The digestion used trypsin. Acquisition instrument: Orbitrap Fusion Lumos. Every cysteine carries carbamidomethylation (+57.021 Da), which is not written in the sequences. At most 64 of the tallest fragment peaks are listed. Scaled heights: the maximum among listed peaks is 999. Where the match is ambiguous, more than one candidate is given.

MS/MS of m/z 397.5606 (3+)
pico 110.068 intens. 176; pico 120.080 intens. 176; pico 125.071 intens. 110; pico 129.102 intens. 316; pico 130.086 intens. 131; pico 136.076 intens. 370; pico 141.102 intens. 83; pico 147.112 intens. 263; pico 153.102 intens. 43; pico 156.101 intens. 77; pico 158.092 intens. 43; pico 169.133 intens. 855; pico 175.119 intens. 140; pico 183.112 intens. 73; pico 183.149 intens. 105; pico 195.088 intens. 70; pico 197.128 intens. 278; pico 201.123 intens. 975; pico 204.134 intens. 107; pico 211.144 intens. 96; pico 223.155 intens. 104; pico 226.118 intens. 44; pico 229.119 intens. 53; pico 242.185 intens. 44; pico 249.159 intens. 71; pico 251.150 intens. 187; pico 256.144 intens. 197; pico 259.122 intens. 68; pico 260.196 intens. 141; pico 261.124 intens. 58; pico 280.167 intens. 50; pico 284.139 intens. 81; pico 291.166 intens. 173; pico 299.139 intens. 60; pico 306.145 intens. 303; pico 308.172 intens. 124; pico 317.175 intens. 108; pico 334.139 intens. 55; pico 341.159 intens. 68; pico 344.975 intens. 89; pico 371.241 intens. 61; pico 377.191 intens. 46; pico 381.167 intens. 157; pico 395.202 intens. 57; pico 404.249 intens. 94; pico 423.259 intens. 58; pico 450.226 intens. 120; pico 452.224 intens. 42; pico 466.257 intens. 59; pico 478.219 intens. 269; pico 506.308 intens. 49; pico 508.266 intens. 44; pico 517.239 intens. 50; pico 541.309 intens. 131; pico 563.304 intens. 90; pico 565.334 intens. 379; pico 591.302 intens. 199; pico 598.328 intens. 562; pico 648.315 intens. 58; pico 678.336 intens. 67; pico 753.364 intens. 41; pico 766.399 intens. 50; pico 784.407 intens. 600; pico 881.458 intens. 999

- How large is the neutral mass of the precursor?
  With 1.00728 as the proton mass, (m/z − 1.00728) × 3 = 1189.660 Da.

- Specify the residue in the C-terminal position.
  K, lysine.

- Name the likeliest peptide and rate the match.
  * IPVPWGHISGK, 99%

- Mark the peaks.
  147.11 = y1 | 204.13 = y2 | 291.17 = y3 | 404.25 = y4 | 541.31 = y5 | 598.33 = y6 | 784.41 = y7 | 881.46 = y8 | 211.14 = b2 | 129.10 = y1-H2O | 130.09 = y1-NH3 | 766.40 = y7-H2O | 183.15 = a2 | 308.17 = internal-GHI | 341.16 = internal-PWG | 381.17 = internal-WGH | 395.20 = internal-GHIS | 478.22 = internal-PWGH | 591.30 = internal-PWGHI | 678.34 = internal-PWGHIS

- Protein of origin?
  AB hydrolase-1 domain-containing protein (g.19703, A0A1B6G860, Cuerna arida), residues 15 to 25.

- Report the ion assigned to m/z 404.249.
  The identity of the m/z 404.249 peak is y4: the last 4 residues (ISGK), charge 1+.